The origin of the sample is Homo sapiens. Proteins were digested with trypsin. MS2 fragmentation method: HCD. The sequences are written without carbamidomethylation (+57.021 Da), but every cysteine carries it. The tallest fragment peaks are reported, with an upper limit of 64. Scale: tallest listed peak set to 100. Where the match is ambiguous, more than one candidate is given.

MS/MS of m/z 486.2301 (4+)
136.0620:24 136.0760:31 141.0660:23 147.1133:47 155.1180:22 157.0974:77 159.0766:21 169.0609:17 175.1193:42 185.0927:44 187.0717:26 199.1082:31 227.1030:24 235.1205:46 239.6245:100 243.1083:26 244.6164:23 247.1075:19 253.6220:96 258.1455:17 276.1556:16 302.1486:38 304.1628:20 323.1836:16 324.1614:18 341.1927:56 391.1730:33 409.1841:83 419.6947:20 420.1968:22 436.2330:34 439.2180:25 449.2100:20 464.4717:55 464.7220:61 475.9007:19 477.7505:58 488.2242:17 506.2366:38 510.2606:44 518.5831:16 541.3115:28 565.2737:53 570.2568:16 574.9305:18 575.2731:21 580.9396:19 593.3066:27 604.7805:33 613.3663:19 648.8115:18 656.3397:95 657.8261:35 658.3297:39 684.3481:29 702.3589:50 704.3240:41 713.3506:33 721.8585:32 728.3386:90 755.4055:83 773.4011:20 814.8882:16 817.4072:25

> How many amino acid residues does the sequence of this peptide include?
Number of residues: 17.

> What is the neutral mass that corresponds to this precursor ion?
1940.891 Da, which is the difference m/z − 1.00728 multiplied by 4.

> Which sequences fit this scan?
SPEGEQEDRPGLHAYEK
Posterior probability: 0.99

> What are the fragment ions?
- 136.0760: Y immonium
- 147.1133: y1
- 157.0974: a2
- 185.0927: b2
- 258.1455: y2-H2O
- 276.1556: y2
- 324.1614: y5²⁺
- 439.2180: y3
- 464.4717: y16⁴⁺
- 464.7220: y16⁴⁺ iso1
- 510.2606: y4
- 593.3066: y10²⁺
- 657.8261: y11²⁺
- 658.3297: y11²⁺ iso1
- 713.3506: y12-NH3²⁺
- 721.8585: y12²⁺
- 814.8882: y14²⁺